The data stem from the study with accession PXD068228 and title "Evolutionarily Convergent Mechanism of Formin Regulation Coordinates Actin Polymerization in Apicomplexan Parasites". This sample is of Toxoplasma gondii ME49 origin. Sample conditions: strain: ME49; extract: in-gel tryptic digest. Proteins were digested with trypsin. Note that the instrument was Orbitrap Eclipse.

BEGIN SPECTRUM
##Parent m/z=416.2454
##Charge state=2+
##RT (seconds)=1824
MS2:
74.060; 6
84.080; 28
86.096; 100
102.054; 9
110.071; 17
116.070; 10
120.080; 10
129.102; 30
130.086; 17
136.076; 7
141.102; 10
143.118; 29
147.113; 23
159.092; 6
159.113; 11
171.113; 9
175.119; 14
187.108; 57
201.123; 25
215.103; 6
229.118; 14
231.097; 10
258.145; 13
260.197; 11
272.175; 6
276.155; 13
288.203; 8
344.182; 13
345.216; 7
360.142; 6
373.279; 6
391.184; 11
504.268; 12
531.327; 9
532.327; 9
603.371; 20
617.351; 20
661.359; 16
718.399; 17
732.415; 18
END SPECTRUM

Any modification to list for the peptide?
Nope.

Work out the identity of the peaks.
y1 at 147.113, y2 at 260.197, y3 at 373.279, y5 at 603.371, y6 at 732.415, b2 at 229.118, y1-H2O at 129.102, y1-NH3 at 130.086, a2 at 201.123, internal TEL at 344.182, internal ETE at 360.142, T immonium at 74.060, K-NH3 immonium at 84.080, L/I immonium at 86.096, E immonium at 102.054

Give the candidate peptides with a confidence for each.
VETELLK
Estimated confidence: 98%